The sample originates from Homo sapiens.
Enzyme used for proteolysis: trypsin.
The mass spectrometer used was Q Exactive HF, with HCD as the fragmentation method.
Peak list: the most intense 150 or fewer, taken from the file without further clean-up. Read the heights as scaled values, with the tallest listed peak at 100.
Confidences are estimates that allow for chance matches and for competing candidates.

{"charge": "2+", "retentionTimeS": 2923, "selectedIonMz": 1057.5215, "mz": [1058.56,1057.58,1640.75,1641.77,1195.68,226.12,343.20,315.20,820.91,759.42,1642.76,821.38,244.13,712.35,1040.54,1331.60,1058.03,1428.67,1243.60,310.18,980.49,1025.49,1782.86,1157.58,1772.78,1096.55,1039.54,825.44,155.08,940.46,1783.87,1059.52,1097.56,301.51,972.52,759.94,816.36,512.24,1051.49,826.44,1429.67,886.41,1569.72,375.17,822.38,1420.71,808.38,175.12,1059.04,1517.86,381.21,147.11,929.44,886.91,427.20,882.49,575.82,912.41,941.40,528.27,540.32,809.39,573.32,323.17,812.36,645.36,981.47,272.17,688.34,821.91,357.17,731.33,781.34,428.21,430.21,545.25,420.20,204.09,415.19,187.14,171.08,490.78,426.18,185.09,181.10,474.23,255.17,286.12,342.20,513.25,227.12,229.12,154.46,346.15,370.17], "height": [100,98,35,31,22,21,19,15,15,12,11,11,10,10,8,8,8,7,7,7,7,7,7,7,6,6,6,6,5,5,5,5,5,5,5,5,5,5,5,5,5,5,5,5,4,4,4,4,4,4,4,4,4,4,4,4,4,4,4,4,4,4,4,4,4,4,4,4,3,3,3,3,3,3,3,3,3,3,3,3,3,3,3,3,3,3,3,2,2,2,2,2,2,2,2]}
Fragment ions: 147.11: y1 +K; 310.18: y2 +Y; 512.24: y4 +SD; 712.35: y6 +SL; 825.44: y7 +I; 940.46: y8 +D; 1096.55: y9 +K(fo); 1243.60: y10 +F; 1640.75: y14; 820.91: y14²⁺; 886.41: y15²⁺ +M; 244.13: b3 +ATA; 343.20: b4 +V; 474.23: b5 +M; 155.08: b2-H2O; 226.12: b3-H2O; 315.20: a4; 826.44: y7+i; 886.91: y15²⁺+i
Proposed sequence: ATAVMPDGQFK(fo)DISLSDYK
Reliability: 0.90
PTMs: formylation on K11
Molecular formula: C93H144N22O32S
Error: +11.7 ppm
From protein: Peroxiredoxin-1 (PRDX1, Q06830)
Protein positions: 17-35
Neutral mass: 2113.028 Da